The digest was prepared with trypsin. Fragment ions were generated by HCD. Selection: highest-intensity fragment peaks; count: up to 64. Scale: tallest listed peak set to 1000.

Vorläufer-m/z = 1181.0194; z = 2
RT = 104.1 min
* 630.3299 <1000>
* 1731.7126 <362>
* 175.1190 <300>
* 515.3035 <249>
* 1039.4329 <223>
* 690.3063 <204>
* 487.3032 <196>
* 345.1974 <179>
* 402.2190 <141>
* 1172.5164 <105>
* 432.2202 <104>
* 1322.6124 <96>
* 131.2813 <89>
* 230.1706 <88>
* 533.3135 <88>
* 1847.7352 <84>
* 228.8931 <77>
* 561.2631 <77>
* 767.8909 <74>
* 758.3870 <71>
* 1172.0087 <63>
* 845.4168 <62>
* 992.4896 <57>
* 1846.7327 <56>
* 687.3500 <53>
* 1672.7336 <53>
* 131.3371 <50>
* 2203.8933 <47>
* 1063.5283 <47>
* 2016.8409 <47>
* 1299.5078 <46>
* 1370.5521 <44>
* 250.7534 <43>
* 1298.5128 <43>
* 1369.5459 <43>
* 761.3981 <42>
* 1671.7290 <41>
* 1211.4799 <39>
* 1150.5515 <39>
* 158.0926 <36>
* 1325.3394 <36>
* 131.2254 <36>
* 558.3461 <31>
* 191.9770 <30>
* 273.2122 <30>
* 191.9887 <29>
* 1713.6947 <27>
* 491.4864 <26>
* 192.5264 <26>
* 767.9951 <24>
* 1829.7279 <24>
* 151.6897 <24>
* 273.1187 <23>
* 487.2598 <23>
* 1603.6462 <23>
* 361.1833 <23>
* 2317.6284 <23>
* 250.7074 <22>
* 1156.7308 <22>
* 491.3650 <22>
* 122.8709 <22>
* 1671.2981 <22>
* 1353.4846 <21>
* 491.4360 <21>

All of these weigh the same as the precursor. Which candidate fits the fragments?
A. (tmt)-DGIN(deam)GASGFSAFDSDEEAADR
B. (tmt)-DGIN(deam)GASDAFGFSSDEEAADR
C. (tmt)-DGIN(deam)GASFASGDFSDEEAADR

C; (tmt)-DGIN(deam)GASFASGDFSDEEAADR. b and y ions matched in the spectrum: 17 for A, 17 for B and 25 for C.

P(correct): 0.99
Fragment annotation: {"y1+": 175.1190, "y3+": 361.1833, "y4+": 432.2202, "y5+": 561.2631, "y6+": 690.3063, "y9+": 1039.4329, "y11+": 1211.4799, "y12+": 1298.5128, "y13+": 1369.5459, "y15+": 1603.6462, "y17+": 1731.7126, "y18+": 1846.7327, "y20+": 2016.8409, "b1+": 345.1974, "b2+": 402.2190, "b3+": 515.3035, "b4+": 630.3299, "b5+": 687.3500, "b6+": 758.3870, "b7+": 845.4168, "b8+": 992.4896, "b9+": 1063.5283, "b10+": 1150.5515, "b12+": 1322.6124, "b15+": 1671.7290, "y1-NH3+": 158.0926, "y2-NH3+": 273.1187, "y17-H2O+": 1713.6947, "a3+": 487.3032, "p-H2O++": 1172.0087, "p-NH3++": 1172.5164, "whole tag": 230.1706, "y12+ M+1": 1299.5078, "y13+ M+1": 1370.5521, "b15+ M+1": 1672.7336, "y18+ M+1": 1847.7352}